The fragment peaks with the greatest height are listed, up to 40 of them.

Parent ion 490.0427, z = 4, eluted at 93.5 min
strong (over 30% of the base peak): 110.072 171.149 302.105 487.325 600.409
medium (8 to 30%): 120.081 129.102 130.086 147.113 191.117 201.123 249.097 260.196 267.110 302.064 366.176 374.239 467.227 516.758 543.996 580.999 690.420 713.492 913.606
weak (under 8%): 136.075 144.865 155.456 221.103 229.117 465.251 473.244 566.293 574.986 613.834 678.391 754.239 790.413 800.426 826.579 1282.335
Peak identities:
110.072  immonium H
129.102  y1-H2O+
130.086  y1-NH3+
147.113  y1+
171.149  a2+
201.123  int(SL)
229.117  int(VE)
249.097  int(EH-H2O)
260.196  y2+
267.110  int(EH)
366.176  int(VEH)
374.239  y3+
465.251  b4+
467.227  int(HIES)
487.325  y4+
543.996  y14+++
566.293  b10++
600.409  y5+
613.834  b11-H2O++
690.420  y12++
713.492  y6+
826.579  y7+
913.606  y8+
Top candidate: VVEHIESLHSLILLNLK, 0.99
Modifications: none
Formula: C90H153N23O25
Intensity explained: 74%
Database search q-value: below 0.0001
Precursor neutral mass: 1956.142 Da
Order not fixed by the main ion series: V1-E3, E6-H9

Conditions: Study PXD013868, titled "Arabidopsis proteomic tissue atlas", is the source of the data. Species sampled: Arabidopsis thaliana. The sample: strain: Columbia-0; genotype: wild type. Proteins were cut into peptides with trypsin. Fragmentation: HCD; instrument: Q Exactive HF.